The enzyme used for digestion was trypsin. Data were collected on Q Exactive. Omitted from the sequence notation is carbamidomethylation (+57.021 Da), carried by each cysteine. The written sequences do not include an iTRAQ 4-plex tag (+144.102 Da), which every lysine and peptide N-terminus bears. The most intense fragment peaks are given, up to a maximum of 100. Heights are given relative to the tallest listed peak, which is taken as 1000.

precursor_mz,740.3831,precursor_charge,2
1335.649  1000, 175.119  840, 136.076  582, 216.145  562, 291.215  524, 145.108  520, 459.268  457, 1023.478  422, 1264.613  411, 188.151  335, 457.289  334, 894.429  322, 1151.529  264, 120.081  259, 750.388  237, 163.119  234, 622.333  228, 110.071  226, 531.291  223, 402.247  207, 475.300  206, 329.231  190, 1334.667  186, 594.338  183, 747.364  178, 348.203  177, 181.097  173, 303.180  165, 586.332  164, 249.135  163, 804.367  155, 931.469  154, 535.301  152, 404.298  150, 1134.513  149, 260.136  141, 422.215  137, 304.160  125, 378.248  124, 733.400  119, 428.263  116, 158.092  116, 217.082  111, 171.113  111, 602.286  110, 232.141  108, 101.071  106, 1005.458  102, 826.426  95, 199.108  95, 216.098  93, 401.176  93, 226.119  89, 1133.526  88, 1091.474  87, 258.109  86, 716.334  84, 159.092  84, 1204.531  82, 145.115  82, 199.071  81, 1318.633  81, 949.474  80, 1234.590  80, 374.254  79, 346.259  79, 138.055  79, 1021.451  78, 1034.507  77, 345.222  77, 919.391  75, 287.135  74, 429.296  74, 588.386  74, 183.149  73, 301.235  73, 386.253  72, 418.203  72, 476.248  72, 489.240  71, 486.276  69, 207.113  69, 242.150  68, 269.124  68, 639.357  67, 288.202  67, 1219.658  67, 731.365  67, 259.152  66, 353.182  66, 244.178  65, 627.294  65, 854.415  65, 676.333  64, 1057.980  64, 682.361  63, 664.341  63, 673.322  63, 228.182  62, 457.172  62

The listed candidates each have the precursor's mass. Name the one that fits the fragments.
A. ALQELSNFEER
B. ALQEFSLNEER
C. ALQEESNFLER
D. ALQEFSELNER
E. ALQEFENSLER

D, peptide ALQEFSELNER. b and y ions with a match: 10 for A, 12 for B, 10 for C, 15 for D and 12 for E.

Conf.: 0.99
Annotation: 175.119 y1, 304.160 y2, 418.203 y3, 531.291 y4, 747.364 y6, 894.429 y7, 1023.478 y8, 1151.529 y9, 1264.613 y10, 216.145 b1, 329.231 b2, 457.289 b3, 586.332 b4, 733.400 b5, 949.474 b7, 158.092 y1-NH3, 287.135 y2-NH3, 401.176 y3-NH3, 1005.458 y8-H2O, 1133.526 y9-H2O, 1134.513 y9-NH3, 931.469 b7-H2O, 188.151 a1, 301.235 a2, 429.296 a3, 731.365 parent-H2O^2+, 101.071 imm(Q), 120.081 imm(F), 145.108 tag ion